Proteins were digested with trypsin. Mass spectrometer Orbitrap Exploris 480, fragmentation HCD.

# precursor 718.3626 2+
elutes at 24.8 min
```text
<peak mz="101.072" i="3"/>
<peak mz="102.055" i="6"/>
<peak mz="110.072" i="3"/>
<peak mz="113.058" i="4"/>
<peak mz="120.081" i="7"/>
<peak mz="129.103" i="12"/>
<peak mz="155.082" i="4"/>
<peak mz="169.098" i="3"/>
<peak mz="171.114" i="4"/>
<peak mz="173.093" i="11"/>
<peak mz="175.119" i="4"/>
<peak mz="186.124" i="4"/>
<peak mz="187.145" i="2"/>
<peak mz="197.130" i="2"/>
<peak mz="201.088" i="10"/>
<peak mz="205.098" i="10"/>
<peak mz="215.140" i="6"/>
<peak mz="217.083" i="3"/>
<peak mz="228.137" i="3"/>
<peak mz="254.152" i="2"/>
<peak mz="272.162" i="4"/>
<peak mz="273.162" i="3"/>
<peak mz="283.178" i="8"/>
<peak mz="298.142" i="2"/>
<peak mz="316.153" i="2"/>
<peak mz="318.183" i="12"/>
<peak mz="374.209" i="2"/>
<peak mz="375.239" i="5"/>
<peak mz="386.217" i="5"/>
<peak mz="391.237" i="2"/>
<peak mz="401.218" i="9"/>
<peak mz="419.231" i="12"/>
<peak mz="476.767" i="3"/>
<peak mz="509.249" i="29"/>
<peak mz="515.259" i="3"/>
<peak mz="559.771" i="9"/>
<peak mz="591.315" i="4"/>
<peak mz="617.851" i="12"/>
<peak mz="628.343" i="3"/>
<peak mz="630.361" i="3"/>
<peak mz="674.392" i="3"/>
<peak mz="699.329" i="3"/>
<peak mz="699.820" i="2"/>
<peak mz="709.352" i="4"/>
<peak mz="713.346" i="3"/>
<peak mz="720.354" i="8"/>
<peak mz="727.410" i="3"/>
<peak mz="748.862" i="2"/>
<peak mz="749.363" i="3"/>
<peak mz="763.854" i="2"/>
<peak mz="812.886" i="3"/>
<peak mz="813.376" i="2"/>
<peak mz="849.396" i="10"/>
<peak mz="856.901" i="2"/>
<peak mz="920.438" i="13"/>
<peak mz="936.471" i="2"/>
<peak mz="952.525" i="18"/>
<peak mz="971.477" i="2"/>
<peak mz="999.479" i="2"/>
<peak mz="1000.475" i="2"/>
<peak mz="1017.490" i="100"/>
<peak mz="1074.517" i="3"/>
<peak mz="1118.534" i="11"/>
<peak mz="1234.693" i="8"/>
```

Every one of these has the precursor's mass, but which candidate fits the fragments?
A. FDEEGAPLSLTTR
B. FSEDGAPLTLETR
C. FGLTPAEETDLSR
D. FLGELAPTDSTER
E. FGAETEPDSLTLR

Option C. Matching the b and y ions to the spectrum gives 1 for A, 1 for B, 13 for C, 4 for D and 2 for E.

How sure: 0.99
Fragment annotation:
m/z 175.119: y1
m/z 375.239: y3
m/z 591.315: y5
m/z 720.354: y6
m/z 849.396: y7
m/z 920.438: y8
m/z 1017.490: y9
m/z 509.249: y9(2+)
m/z 1118.534: y10
m/z 559.771: y10(2+)
m/z 205.098: b2
m/z 318.183: b3
m/z 419.231: b4
m/z 999.479: y9-H2O
m/z 1000.475: y9-NH3
m/z 401.218: b4-H2O
m/z 391.237: a4
m/z 709.352: precursor-H2O(2+)
m/z 169.098: internal PA
m/z 171.114: internal GL
m/z 187.145: internal LT-CO
m/z 197.130: internal LT-H2O
m/z 215.140: internal LT
m/z 217.083: internal TD
m/z 254.152: internal GLT-H2O
m/z 272.162: internal GLT
m/z 298.142: internal PAE
m/z 316.153: internal DLS
m/z 102.055: E immonium
m/z 120.081: F immonium
Probable co-eluting peptide: AETDVVTISHHHFDHDAVQVLPGKPQVIEGPGR [z=5] - b2 201.088, y4 386.217, y5 515.259, y6 628.343, y7 727.410, y9 952.525, y12 1234.693